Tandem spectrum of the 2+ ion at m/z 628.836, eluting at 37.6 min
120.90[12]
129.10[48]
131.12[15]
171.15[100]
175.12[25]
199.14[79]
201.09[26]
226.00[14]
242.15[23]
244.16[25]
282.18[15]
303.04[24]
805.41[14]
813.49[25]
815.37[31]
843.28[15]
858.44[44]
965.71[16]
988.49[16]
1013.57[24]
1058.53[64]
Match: VVAEGGSYLHPK
Confidence in the match: fairly confident, 90%
Theoretical neutral mass: 1255.6561 Da; Cleavages seen: 3 of 11; Source protein: Two-component response regulator (BATR1942_15640, A0ABM5M1N6); Position in protein: 119-130; Stretches of unproven order: A3-E4, G5-H10, P11-K12
Ions assigned:
a2+: 171.15
b2+: 199.14
y10+: 1058.53
y1-H2O+: 129.10
y8+: 858.44
internal AE: 201.09
y2+: 244.16

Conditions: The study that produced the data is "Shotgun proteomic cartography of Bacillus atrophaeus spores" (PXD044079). The sample was prepared from Bacillus atrophaeus ATCC 9372. Recorded for this sample: strain: ATCC 9372; material: spores; extract: SDS-PAGE single band, trypsin digest. Proteins were cut into peptides with trypsin. Which instrument? Q Exactive HF.